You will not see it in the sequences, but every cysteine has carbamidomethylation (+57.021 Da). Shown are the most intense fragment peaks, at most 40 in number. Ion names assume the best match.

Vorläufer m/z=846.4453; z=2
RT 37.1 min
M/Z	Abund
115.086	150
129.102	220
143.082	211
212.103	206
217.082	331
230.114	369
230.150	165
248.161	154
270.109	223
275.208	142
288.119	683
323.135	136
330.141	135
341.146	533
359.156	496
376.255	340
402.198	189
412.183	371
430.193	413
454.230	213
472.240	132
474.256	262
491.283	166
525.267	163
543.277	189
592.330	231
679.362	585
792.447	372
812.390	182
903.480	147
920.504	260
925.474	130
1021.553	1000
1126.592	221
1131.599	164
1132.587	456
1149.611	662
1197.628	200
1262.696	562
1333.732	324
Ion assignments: {"115.086": "a(2)", "129.102": "y(1)-H2O", "143.082": "b(2)", "212.103": "b(3)-H2O", "217.082": "int(SE)", "230.114": "b(3)", "230.150": "int(TK)", "270.109": "int(ASE-H2O)", "275.208": "y(2)", "288.119": "int(ASE)", "341.146": "b(4)-H2O", "359.156": "b(4)", "376.255": "y(3)", "402.198": "a(5)", "412.183": "b(5)-H2O", "430.193": "b(5)", "474.256": "y(4)-NH3", "491.283": "y(4)", "525.267": "b(6)-H2O", "543.277": "b(6)", "592.330": "y(5)", "679.362": "y(6)", "792.447": "y(7)", "903.480": "y(8)-NH3", "920.504": "y(8)", "1021.553": "y(9)", "1131.599": "y(10)-H2O", "1132.587": "y(10)-NH3", "1149.611": "y(10)", "1262.696": "y(11)", "1333.732": "y(12)"}
Candidates, best first:
  AASEALQTQLSTDTKK: 0.99
Mods: none; Elemental formula: C70H122N20O28; Calculated monoisotopic mass: 1690.8737 Da; Bond coverage: 13 of 15; Measured neutral mass: 1690.876 Da

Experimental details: The sample under study is from Homo sapiens. Conditions of this sample: clinical group: histologically normal; time: adult; material: testis; extract: basic reversed-phase peptide fractionation; method: basic reversed-phase fractionation, LTQ Orbitrap Elite; fraction: 01. Digestion enzyme: trypsin. Acquired with HCD fragmentation.